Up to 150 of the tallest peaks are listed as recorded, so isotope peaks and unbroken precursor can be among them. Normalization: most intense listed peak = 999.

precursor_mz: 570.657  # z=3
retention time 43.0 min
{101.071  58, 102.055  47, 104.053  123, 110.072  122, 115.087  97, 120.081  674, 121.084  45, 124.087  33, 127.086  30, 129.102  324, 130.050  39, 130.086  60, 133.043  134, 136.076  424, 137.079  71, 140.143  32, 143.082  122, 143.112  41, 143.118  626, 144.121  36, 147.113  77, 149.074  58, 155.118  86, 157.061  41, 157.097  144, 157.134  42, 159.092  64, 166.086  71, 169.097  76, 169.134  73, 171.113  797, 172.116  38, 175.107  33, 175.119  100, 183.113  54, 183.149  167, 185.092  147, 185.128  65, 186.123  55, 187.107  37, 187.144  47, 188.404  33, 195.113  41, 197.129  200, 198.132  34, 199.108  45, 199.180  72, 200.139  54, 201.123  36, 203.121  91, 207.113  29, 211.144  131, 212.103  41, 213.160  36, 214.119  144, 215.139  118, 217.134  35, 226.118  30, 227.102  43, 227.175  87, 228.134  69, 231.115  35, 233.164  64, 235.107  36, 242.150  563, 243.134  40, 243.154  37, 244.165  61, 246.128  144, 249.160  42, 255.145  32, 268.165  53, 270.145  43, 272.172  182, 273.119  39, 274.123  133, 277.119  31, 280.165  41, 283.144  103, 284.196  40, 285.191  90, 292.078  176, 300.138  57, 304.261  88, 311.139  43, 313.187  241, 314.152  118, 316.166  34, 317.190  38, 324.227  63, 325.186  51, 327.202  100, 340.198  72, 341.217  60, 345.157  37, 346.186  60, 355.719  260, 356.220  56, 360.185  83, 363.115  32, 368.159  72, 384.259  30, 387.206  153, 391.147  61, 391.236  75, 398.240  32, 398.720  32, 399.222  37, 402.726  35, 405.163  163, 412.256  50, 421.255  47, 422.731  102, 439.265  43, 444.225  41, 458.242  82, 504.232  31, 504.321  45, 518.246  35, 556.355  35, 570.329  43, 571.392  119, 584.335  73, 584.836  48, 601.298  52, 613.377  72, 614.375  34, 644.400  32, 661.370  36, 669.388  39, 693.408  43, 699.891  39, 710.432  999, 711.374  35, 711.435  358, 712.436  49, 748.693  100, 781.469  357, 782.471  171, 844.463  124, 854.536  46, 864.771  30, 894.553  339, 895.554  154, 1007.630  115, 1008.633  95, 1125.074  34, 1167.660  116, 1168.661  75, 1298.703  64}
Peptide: VAAAVMC(cam)LLAPGGKVPR
Est. probability: 99%
Close rivals: nothing close
Modifications: carbamidomethylation on C7
Theoretical neutral mass: 1708.9481 Da
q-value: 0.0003
Order taken from the database: V1-A2, G13-K14
Fragment assignments: 710.432 (y7), 171.113 (b2), 143.118 (a2), 242.150 (b3), 711.435 (y7 isotope), 781.469 (y8), 894.553 (y9), 355.719 (y7 2+), 313.187 (b4), 197.129 (internal-VP), 272.172 (y2), 292.078 (internal-MC(cam)), 782.471 (y8 isotope), 405.163 (internal-MC(cam)L), 895.554 (y9 isotope), 387.206 (internal-C(cam)LL), 214.119 (internal-AAA), 246.128 (internal-C(cam)L-CO), 133.043 (Imm-C(cam)), 274.123 (internal-C(cam)L), 104.053 (Imm-M), 143.082 (internal-AA), 1167.660 (y11), 1007.630 (y10), 175.119 (y1), 115.087 (internal-AA-CO), 1008.633 (y10 isotope), 203.121 (internal-VM-CO), 285.191 (a4), 227.175 (internal-LL), 458.242 (internal-C(cam)LLA), 169.097 (internal-AP), 391.236 (y8 2+), 1168.661 (y11 isotope), 584.335 (y11 2+), 169.134 (internal-VP-CO), 613.377 (y6), 340.198 (internal-PGGK), 199.180 (internal-LL-CO), 185.128 (internal-LA), 1298.703 (y12), 391.147 (internal-VMC(cam)), 356.220 (y7 2+ isotope), 186.123 (y3 2+), 412.256 (b5), 712.436 (y7 2nd isotope), 584.836 (y11 2+ isotope), 504.321 (y10 2+), 439.265 (y9-NH3 2+), 693.408 (y7-NH3), 157.134 (internal-LA-CO), 212.103 (internal-PGG), 172.116 (b2 isotope), 243.154 (b3 isotope), 144.121 (a2 isotope), 518.246 (internal-MC(cam)LL), 556.355 (y5), 231.115 (internal-VM), 614.375 (y6 isotope), 198.132 (internal-VP isotope), 255.145 (y2-NH3), 504.232 (internal-VMC(cam)L), 384.259 (a5), 226.118 (internal-APG)

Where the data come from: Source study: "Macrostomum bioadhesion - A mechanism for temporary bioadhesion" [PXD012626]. Biological source: Macrostomum lignano. The sample: strain: DV1. Proteins were proteolysed with trypsin. Spectra were acquired by HCD fragmentation; the instrument was Q Exactive.